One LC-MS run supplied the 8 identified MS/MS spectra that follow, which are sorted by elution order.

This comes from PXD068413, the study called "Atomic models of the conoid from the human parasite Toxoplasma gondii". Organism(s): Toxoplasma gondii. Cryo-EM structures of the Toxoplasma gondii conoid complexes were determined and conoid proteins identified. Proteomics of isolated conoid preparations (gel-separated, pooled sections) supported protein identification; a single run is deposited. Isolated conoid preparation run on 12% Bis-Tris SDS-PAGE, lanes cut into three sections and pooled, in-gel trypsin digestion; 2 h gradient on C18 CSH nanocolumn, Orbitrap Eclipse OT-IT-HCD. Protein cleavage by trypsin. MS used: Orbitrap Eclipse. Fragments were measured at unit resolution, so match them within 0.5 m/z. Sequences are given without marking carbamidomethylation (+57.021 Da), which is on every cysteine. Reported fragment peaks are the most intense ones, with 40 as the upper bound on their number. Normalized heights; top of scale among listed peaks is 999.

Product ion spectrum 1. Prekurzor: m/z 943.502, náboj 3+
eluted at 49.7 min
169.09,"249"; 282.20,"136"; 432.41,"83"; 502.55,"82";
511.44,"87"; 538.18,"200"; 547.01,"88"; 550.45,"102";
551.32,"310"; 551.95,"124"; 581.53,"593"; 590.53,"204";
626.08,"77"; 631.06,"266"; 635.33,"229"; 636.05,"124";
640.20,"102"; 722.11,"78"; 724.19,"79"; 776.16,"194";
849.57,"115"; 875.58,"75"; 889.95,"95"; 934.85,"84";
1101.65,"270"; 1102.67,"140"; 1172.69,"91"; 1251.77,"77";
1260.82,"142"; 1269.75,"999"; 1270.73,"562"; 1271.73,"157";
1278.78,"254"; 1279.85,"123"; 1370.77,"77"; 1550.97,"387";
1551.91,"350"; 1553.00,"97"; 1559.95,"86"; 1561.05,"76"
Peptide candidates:
  TGGSKHPAIATASVPALPAPETLNDEKR | highly likely, 90%
Assigned peaks:
169.09,"249" = n/a; 282.20,"136" = n/a; 432.41,"83" = y3; 502.55,"82" = b11-H2O++ or y8++;
511.44,"87" = b11++; 538.18,"200" = n/a; 547.01,"88" = b12++; 550.45,"102" = b6-H2O;
551.32,"310" = y9++ or b6-NH3; 551.95,"124" = n/a; 581.53,"593" = b13-H2O++; 590.53,"204" = b13++;
626.08,"77" = n/a; 631.06,"266" = n/a; 635.33,"229" = y11++; 636.05,"124" = n/a;
640.20,"102" = b14++; 722.11,"78" = y21+++; 724.19,"79" = b16++; 776.16,"194" = y14++;
849.57,"115" = b9; 875.58,"75" = y7; 889.95,"95" = n/a; 934.85,"84" = n/a;
1101.65,"270" = y9; 1102.67,"140" = y9 iso1; 1172.69,"91" = y10; 1251.77,"77" = y11-H2O;
1260.82,"142" = b14-H2O; 1269.75,"999" = y11; 1270.73,"562" = y11 iso1; 1271.73,"157" = n/a;
1278.78,"254" = b14; 1279.85,"123" = b14 iso1; 1370.77,"77" = n/a; 1550.97,"387" = y14;
1551.91,"350" = y14 iso1; 1553.00,"97" = n/a; 1559.95,"86" = b17; 1561.05,"76" = b17 iso1

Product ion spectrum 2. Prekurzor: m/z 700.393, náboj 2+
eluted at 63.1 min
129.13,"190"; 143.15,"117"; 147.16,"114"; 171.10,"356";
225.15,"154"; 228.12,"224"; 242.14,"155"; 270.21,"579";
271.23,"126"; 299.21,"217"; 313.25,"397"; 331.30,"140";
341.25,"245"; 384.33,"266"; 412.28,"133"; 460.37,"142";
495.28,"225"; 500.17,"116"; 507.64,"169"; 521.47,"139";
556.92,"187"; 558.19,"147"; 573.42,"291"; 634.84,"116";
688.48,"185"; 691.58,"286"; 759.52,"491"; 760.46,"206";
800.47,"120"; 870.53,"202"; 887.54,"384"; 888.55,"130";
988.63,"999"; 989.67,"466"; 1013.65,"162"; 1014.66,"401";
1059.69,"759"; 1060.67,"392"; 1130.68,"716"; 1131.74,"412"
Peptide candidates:
  LGVAATQADLEALK | almost certain, 99%
Assigned peaks:
129.13,"190" = y1-H2O; 143.15,"117" = a2; 147.16,"114" = y1; 171.10,"356" = b2;
225.15,"154" = n/a; 228.12,"224" = n/a; 242.14,"155" = a3 or y2-H2O; 270.21,"579" = b3;
271.23,"126" = n/a; 299.21,"217" = n/a; 313.25,"397" = y3-H2O or a4; 331.30,"140" = y3;
341.25,"245" = b4; 384.33,"266" = a5; 412.28,"133" = b5; 460.37,"142" = y4;
495.28,"225" = n/a; 500.17,"116" = n/a; 507.64,"169" = n/a; 521.47,"139" = y10-H2O++;
556.92,"187" = y11-H2O++; 558.19,"147" = n/a; 573.42,"291" = y5; 634.84,"116" = n/a;
688.48,"185" = y6; 691.58,"286" = p-H2O++; 759.52,"491" = y7; 760.46,"206" = y7 iso1;
800.47,"120" = n/a; 870.53,"202" = y8-NH3; 887.54,"384" = y8; 888.55,"130" = y8 iso1;
988.63,"999" = y9; 989.67,"466" = y9 iso1; 1013.65,"162" = n/a; 1014.66,"401" = n/a;
1059.69,"759" = y10; 1060.67,"392" = y10 iso1; 1130.68,"716" = y11; 1131.74,"412" = y11 iso1

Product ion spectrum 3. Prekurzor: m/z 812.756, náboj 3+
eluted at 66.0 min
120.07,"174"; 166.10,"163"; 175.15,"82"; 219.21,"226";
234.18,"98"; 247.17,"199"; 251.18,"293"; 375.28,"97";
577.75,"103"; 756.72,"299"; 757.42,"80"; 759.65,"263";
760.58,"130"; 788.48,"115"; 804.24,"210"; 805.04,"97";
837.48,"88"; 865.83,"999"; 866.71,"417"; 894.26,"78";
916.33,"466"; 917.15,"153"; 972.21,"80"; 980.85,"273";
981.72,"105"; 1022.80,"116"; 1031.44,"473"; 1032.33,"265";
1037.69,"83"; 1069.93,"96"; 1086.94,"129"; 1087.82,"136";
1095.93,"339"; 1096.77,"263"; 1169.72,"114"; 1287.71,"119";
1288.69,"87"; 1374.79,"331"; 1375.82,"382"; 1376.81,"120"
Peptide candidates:
  VFETETPDLTGHLRPVPGDSLR | highly likely, 90%
Assigned peaks:
120.07,"174" = immonium F; 166.10,"163" = n/a; 175.15,"82" = y1; 219.21,"226" = n/a;
234.18,"98" = n/a; 247.17,"199" = b2; 251.18,"293" = n/a; 375.28,"97" = y3;
577.75,"103" = n/a; 756.72,"299" = n/a; 757.42,"80" = n/a; 759.65,"263" = y14++;
760.58,"130" = n/a; 788.48,"115" = n/a; 804.24,"210" = b7; 805.04,"97" = n/a;
837.48,"88" = n/a; 865.83,"999" = y16++; 866.71,"417" = n/a; 894.26,"78" = n/a;
916.33,"466" = y17++; 917.15,"153" = n/a; 972.21,"80" = n/a; 980.85,"273" = y18++;
981.72,"105" = n/a; 1022.80,"116" = n/a; 1031.44,"473" = b19++ or y19++; 1032.33,"265" = n/a;
1037.69,"83" = n/a; 1069.93,"96" = n/a; 1086.94,"129" = y20-NH3++ or y20-H2O++; 1087.82,"136" = n/a;
1095.93,"339" = y20++; 1096.77,"263" = n/a; 1169.72,"114" = n/a; 1287.71,"119" = n/a;
1288.69,"87" = n/a; 1374.79,"331" = n/a; 1375.82,"382" = n/a; 1376.81,"120" = n/a

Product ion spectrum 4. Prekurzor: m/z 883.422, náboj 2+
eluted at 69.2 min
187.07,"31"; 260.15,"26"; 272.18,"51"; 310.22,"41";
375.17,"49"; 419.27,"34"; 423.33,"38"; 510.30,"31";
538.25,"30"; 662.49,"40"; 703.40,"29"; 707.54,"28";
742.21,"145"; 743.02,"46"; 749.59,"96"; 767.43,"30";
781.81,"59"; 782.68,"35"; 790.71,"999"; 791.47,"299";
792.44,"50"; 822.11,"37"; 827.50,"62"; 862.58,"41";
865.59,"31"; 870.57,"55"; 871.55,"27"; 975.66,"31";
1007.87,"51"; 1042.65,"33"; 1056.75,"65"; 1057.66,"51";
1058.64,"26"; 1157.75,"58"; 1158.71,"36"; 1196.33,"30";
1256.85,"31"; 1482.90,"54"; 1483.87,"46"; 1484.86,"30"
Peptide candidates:
  GEPPDLTWYCFKPR | almost certain, 99%
Assigned peaks:
187.07,"31" = b2; 260.15,"26" = n/a; 272.18,"51" = y2; 310.22,"41" = n/a;
375.17,"49" = n/a; 419.27,"34" = n/a; 423.33,"38" = n/a; 510.30,"31" = n/a;
538.25,"30" = n/a; 662.49,"40" = n/a; 703.40,"29" = n/a; 707.54,"28" = y5;
742.21,"145" = y11++; 743.02,"46" = n/a; 749.59,"96" = n/a; 767.43,"30" = n/a;
781.81,"59" = n/a; 782.68,"35" = n/a; 790.71,"999" = y12++; 791.47,"299" = n/a;
792.44,"50" = n/a; 822.11,"37" = n/a; 827.50,"62" = n/a; 862.58,"41" = n/a;
865.59,"31" = n/a; 870.57,"55" = y6; 871.55,"27" = y6 iso1; 975.66,"31" = n/a;
1007.87,"51" = n/a; 1042.65,"33" = b9-NH3; 1056.75,"65" = y7; 1057.66,"51" = y7 iso1;
1058.64,"26" = n/a; 1157.75,"58" = y8; 1158.71,"36" = y8 iso1; 1196.33,"30" = n/a;
1256.85,"31" = n/a; 1482.90,"54" = y11; 1483.87,"46" = y11 iso1; 1484.86,"30" = n/a

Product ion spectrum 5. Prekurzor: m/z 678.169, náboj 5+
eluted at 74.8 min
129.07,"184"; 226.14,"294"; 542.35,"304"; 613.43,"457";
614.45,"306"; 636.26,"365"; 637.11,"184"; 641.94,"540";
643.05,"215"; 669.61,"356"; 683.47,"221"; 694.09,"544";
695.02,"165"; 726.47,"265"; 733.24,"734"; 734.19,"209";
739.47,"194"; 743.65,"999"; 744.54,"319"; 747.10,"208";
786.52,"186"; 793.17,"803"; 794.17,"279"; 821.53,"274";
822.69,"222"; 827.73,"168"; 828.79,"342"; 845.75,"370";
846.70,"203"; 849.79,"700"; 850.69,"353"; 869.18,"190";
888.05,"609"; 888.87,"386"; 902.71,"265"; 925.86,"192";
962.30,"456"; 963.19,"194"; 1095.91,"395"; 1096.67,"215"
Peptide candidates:
  RLGNTALGGGGDKPAVPQLVVDEVVVVDDGRQR | highly likely, 90%
Assigned peaks:
129.07,"184" = a1; 226.14,"294" = n/a; 542.35,"304" = b5; 613.43,"457" = b6;
614.45,"306" = n/a; 636.26,"365" = n/a; 637.11,"184" = n/a; 641.94,"540" = y17+++;
643.05,"215" = n/a; 669.61,"356" = n/a; 683.47,"221" = b15++; 694.09,"544" = y12++;
695.02,"165" = n/a; 726.47,"265" = b7; 733.24,"734" = b16++; 734.19,"209" = n/a;
739.47,"194" = n/a; 743.65,"999" = y13++; 744.54,"319" = n/a; 747.10,"208" = n/a;
786.52,"186" = n/a; 793.17,"803" = y14++; 794.17,"279" = n/a; 821.53,"274" = n/a;
822.69,"222" = n/a; 827.73,"168" = n/a; 828.79,"342" = n/a; 845.75,"370" = b18++;
846.70,"203" = n/a; 849.79,"700" = y15++ or y24+++; 850.69,"353" = n/a; 869.18,"190" = y25+++;
888.05,"609" = y26+++; 888.87,"386" = n/a; 902.71,"265" = n/a; 925.86,"192" = y27+++;
962.30,"456" = y17++; 963.19,"194" = n/a; 1095.91,"395" = y20++; 1096.67,"215" = n/a

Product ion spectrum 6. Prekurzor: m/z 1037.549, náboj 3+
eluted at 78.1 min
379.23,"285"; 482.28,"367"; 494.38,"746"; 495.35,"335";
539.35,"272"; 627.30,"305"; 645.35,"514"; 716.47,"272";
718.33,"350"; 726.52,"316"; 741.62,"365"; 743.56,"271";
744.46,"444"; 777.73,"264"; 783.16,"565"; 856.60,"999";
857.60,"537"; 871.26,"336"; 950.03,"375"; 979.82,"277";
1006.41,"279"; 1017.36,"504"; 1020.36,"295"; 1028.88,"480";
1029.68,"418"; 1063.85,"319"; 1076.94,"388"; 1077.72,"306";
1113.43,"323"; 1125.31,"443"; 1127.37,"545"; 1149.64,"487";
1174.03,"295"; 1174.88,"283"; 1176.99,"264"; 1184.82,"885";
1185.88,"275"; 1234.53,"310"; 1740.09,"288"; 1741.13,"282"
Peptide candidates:
  EATSQQVAAVEVSAPISAAHAVHPPPAPPLAP | highly likely, 90%
Assigned peaks:
379.23,"285" = y4-H2O; 482.28,"367" = n/a; 494.38,"746" = y5; 495.35,"335" = y5 iso1;
539.35,"272" = n/a; 627.30,"305" = b6-H2O; 645.35,"514" = b6; 716.47,"272" = a7;
718.33,"350" = n/a; 726.52,"316" = n/a; 741.62,"365" = y8-H2O; 743.56,"271" = n/a;
744.46,"444" = b7; 777.73,"264" = n/a; 783.16,"565" = n/a; 856.60,"999" = y9;
857.60,"537" = y9 iso1; 871.26,"336" = n/a; 950.03,"375" = n/a; 979.82,"277" = n/a;
1006.41,"279" = n/a; 1017.36,"504" = n/a; 1020.36,"295" = n/a; 1028.88,"480" = n/a;
1029.68,"418" = n/a; 1063.85,"319" = y22++; 1076.94,"388" = n/a; 1077.72,"306" = n/a;
1113.43,"323" = y23++; 1125.31,"443" = n/a; 1127.37,"545" = n/a; 1149.64,"487" = n/a;
1174.03,"295" = n/a; 1174.88,"283" = n/a; 1176.99,"264" = b24++; 1184.82,"885" = n/a;
1185.88,"275" = n/a; 1234.53,"310" = n/a; 1740.09,"288" = y18 or b18; 1741.13,"282" = n/a

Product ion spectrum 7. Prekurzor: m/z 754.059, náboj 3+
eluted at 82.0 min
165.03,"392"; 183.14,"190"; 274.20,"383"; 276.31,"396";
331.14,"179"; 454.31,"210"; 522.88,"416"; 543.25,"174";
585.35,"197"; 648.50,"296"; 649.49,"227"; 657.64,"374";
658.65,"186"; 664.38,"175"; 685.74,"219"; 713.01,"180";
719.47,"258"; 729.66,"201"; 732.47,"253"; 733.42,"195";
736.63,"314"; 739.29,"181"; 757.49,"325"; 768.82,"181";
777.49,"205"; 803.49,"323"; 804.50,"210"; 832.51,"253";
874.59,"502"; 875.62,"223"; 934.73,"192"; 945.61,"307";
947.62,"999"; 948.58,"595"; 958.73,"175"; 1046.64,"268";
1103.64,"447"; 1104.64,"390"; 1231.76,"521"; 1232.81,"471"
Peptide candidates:
  ERPAPPALDPLGTAAAFWHSR | almost certain, 99%
Assigned peaks:
165.03,"392" = n/a; 183.14,"190" = n/a; 274.20,"383" = n/a; 276.31,"396" = b5++;
331.14,"179" = n/a; 454.31,"210" = b4; 522.88,"416" = b10++; 543.25,"174" = n/a;
585.35,"197" = y4; 648.50,"296" = b6; 649.49,"227" = n/a; 657.64,"374" = y12++;
658.65,"186" = n/a; 664.38,"175" = n/a; 685.74,"219" = n/a; 713.01,"180" = n/a;
719.47,"258" = b7; 729.66,"201" = b15++; 732.47,"253" = y5; 733.42,"195" = n/a;
736.63,"314" = n/a; 739.29,"181" = n/a; 757.49,"325" = n/a; 768.82,"181" = n/a;
777.49,"205" = n/a; 803.49,"323" = y6; 804.50,"210" = y6 iso1; 832.51,"253" = b8;
874.59,"502" = y7; 875.62,"223" = y7 iso1; 934.73,"192" = n/a; 945.61,"307" = y8;
947.62,"999" = b9; 948.58,"595" = b9 iso1; 958.73,"175" = n/a; 1046.64,"268" = y9;
1103.64,"447" = y10; 1104.64,"390" = y10 iso1; 1231.76,"521" = n/a; 1232.81,"471" = n/a

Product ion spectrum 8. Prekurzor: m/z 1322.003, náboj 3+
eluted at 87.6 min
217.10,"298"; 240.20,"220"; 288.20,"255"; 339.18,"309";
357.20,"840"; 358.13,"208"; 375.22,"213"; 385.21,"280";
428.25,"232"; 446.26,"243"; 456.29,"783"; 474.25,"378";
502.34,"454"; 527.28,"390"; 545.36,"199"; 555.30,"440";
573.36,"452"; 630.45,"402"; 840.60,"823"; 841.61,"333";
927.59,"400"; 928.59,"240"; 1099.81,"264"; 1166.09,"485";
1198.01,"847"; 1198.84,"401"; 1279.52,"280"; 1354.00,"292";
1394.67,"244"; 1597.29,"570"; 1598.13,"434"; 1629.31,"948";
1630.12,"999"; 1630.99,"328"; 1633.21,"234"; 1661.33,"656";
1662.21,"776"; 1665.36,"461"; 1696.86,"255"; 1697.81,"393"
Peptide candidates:
  TDASVVAPASTLM[Oxidation]FYPVSPRPEAQTGM[Oxidation]SLSPLGAGGLGAK | highly likely, 90%
Assigned peaks:
217.10,"298" = b2; 240.20,"220" = n/a; 288.20,"255" = b3; 339.18,"309" = n/a;
357.20,"840" = b4-H2O; 358.13,"208" = b4-H2O iso1; 375.22,"213" = b4; 385.21,"280" = n/a;
428.25,"232" = y5-NH3; 446.26,"243" = a5; 456.29,"783" = b5-H2O; 474.25,"378" = b5;
502.34,"454" = y6; 527.28,"390" = n/a; 545.36,"199" = a6; 555.30,"440" = b6-H2O or y7-H2O;
573.36,"452" = y7 or b6; 630.45,"402" = y8; 840.60,"823" = y10; 841.61,"333" = y10 iso1;
927.59,"400" = y11; 928.59,"240" = y11 iso1; 1099.81,"264" = y23++; 1166.09,"485" = n/a;
1198.01,"847" = y25++; 1198.84,"401" = n/a; 1279.52,"280" = y26++; 1354.00,"292" = n/a;
1394.67,"244" = n/a; 1597.29,"570" = n/a; 1598.13,"434" = n/a; 1629.31,"948" = n/a;
1630.12,"999" = n/a; 1630.99,"328" = n/a; 1633.21,"234" = n/a; 1661.33,"656" = y33++;
1662.21,"776" = n/a; 1665.36,"461" = n/a; 1696.86,"255" = n/a; 1697.81,"393" = n/a